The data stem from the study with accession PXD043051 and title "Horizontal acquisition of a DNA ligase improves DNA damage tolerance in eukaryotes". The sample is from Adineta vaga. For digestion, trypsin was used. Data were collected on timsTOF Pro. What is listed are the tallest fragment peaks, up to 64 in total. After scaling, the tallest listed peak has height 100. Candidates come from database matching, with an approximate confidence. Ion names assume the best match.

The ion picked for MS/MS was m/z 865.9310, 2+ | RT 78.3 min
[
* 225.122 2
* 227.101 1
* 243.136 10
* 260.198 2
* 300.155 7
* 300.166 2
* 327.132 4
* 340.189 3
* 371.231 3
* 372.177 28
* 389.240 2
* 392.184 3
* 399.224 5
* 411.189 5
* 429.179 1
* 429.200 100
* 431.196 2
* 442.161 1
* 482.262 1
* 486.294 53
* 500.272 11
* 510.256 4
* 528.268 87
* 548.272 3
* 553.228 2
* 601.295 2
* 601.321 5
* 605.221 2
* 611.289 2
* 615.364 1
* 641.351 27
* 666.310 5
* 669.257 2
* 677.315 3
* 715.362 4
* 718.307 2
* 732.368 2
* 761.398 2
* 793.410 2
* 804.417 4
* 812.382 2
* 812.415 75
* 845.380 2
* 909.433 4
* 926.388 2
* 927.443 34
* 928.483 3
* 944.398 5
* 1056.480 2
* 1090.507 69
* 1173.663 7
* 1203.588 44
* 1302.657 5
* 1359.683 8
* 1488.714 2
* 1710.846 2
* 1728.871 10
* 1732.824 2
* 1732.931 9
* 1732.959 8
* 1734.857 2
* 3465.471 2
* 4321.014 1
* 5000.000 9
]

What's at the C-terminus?
K = lysine.

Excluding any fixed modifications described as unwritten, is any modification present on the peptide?
Yes, specifically acetylation on the N-terminus.

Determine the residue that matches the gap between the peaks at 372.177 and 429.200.
The separation is 57.023, consistent with glycine (G) at residue mass 57.021.

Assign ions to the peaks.
260.198 y2
389.240 y3
486.294 y4
601.321 y5
715.362 y6
812.415 y7
927.443 y8
1090.507 y9
1203.588 y10
1302.657 y11
1359.683 y12
1488.714 y13
243.136 b2
372.177 b3
429.200 b4
528.268 b5
641.351 b6
804.417 b7
371.231 y3-H2O
909.433 y8-H2O
225.122 b2-H2O
411.189 b4-H2O
510.256 b5-H2O
500.272 a5
227.101 int(PE)
300.155 int(IEG)
327.132 int(DPN)
340.189 int(PEL)
392.184 int(IYD)
399.224 int(IEGV)
442.161 int(DPND)
553.228 int(PNDPE)
666.310 int(PNDPEL)

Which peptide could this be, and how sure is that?
(ac)-SIEGVIYDPNDPELK
Estimated probability: 99%

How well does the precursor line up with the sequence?
The calculated m/z is 865.9278, so the error is +3.7 ppm.

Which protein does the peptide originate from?
Myosin heavy chain (EDS130_LOCUS23763, A0A814UHK3, Adineta ricciae), residues 2 to 16 (shared; other genes: 3).

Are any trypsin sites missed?
No missed cleavages.

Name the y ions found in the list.
y2, y3, y4, y5, y6, y7, y8, y9, y10, y11, y12 and y13.